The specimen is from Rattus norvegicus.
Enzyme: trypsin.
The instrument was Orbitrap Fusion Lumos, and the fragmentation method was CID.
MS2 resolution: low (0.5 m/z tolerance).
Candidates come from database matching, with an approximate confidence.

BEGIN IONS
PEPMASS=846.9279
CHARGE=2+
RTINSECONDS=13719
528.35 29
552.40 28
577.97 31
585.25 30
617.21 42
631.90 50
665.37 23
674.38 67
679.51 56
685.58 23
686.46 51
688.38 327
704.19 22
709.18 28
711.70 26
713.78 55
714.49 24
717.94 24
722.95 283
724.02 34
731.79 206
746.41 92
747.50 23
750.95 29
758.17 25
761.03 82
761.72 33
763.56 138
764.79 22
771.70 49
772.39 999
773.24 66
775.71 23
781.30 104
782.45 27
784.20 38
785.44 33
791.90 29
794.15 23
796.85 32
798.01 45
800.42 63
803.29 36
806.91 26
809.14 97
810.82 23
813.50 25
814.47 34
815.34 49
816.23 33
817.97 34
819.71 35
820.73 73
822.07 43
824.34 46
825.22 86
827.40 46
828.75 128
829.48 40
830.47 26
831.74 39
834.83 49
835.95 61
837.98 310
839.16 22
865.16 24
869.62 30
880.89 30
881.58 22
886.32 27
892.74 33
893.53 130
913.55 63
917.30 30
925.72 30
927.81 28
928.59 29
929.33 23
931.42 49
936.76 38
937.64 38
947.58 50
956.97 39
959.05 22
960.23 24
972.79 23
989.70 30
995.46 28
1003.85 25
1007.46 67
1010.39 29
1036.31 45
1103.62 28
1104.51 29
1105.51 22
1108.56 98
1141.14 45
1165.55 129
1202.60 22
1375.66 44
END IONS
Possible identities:
1. [+229.1629]-EEEEFNTGPLSVL: good
Elemental formula: C72[13C]4H118N15[15N]O27 | Bonds covered: 6 of 12 | Taxon: Rattus norvegicus
Explained peaks: 528.35 = y5+ | 686.46 = y7+ | 746.41 = b4+ | 747.50 = b4+ iso1 | 800.42 = y8+ | 837.98 = parent-H2O++ | 893.53 = b5+ | 947.58 = y9+ | 1007.46 = b6+ | 1108.56 = b7+ | 1165.55 = b8+ | 1375.66 = b10+